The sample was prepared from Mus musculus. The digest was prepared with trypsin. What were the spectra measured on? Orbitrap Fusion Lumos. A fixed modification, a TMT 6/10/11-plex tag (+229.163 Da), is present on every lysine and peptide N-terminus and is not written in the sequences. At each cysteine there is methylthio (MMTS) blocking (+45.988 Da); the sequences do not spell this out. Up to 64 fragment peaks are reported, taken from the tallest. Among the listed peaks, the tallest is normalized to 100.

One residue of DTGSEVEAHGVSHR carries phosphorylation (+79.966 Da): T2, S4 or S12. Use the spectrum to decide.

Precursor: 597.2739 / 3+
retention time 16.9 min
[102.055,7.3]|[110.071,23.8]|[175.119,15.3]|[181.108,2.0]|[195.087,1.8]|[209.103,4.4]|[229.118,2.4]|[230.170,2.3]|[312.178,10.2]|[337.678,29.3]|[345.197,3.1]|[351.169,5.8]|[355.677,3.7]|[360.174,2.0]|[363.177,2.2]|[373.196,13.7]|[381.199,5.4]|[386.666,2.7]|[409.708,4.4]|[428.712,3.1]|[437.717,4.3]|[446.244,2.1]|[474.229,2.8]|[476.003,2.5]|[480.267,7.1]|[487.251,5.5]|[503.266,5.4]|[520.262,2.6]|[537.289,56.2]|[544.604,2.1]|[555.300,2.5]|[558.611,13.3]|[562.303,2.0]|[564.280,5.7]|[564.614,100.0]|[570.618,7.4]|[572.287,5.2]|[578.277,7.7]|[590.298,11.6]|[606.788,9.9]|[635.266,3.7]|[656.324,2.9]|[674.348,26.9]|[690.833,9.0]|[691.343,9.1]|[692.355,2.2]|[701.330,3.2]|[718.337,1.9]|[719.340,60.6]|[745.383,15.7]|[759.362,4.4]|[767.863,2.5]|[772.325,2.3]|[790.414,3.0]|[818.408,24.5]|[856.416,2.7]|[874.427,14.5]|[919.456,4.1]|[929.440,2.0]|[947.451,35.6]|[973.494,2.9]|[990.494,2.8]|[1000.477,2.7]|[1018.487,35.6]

Judged by b5 at 719.340, b7 at 947.451 and b8 at 1018.487, the fit is to S12 and not to S4. b5 at 719.340, b7 at 947.451 and b8 at 1018.487 can be explained by S12 but not by T2. It sits on S12: DTGSEVEAHGVS[Phospho]HR.

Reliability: very high
Labelled peaks: 102.055 [immonium E], 110.071 [immonium H], 175.119 [y1], 181.108 [internal-AH-CO], 195.087 [internal-HG], 209.103 [internal-AH], 229.118 [internal-EV], 230.170 [tag ion], 312.178 [y2], 337.678 [y6-H3PO4²⁺], 345.197 [b1], 373.196 [y7-H3PO4²⁺], 381.199 [y3-H3PO4], 386.666 [y6²⁺], 437.717 [y8-H3PO4²⁺], 446.244 [b2], 480.267 [y4-H3PO4], 487.251 [y9-H3PO4²⁺], 503.266 [b3], 537.289 [y5-H3PO4], 562.303 [a4], 564.614 [parent-H3PO4³⁺], 572.287 [b4-H2O], 578.277 [b9²⁺], 590.298 [b4], 606.788 [b10²⁺], 635.266 [y5], 656.324 [b11²⁺], 674.348 [y6-H3PO4], 690.833 [b12-H3PO4²⁺], 691.343 [a5], 701.330 [b5-H2O], 719.340 [b5], 745.383 [y7-H3PO4], 759.362 [b13-H3PO4²⁺], 772.325 [y6], 790.414 [a6], 818.408 [b6], 874.427 [y8-H3PO4], 919.456 [a7], 929.440 [b7-H2O], 947.451 [b7], 973.494 [y9-H3PO4], 990.494 [a8], 1000.477 [b8-H2O], 1018.487 [b8]